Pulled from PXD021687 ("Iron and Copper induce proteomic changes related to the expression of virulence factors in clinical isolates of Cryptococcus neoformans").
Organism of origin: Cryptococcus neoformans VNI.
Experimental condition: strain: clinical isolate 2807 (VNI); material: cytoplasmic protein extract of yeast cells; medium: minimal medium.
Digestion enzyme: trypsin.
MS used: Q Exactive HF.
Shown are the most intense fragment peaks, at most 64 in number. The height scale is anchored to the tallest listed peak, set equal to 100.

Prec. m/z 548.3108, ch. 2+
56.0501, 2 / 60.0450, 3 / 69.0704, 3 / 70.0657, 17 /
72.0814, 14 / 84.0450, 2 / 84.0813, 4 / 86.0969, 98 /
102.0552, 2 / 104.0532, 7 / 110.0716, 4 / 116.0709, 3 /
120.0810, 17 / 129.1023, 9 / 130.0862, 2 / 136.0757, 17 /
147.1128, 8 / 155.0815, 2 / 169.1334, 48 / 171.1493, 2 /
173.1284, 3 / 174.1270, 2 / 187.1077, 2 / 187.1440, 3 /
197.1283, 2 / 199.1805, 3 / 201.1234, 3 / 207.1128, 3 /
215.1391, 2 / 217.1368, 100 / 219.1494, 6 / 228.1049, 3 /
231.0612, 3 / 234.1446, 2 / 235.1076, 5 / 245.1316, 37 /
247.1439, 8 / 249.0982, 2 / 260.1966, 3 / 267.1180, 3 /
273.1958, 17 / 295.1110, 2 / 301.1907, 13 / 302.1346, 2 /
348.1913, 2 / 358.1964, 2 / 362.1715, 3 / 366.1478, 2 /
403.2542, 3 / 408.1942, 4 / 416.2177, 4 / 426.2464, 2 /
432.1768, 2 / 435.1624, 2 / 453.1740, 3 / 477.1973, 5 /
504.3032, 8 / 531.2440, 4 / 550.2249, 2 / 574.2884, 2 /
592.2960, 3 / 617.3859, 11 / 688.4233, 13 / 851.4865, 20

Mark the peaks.
Imm-K-NH3 (84.0813) | Imm-L/I (86.0969) | Imm-M (104.0532) | y1-H2O (129.1023) | y1-NH3 (130.0862) | Imm-Y (136.0757) | y1 (147.1128) | int. LT-CO (187.1440) | int. LT-H2O (197.1283) | int. YA-CO (207.1128) | int. LT (215.1391) | a2 (217.1368) | int. YA (235.1076) | b2 (245.1316) | y2 (260.1966) | int. MY-CO (267.1180) | int. MY (295.1110) | int. YAL (348.1913) | int. LTE(me) (358.1964) | int. MYA (366.1478) | y3 (403.2542) | b3 (408.1942) | y7++ (426.2464) | y4 (504.3032) | y5 (617.3859) | y6 (688.4233) | y7 (851.4865)

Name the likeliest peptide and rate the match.
IMYALTE(me)IK
Estimated confidence: 90%
Not ruled out: none close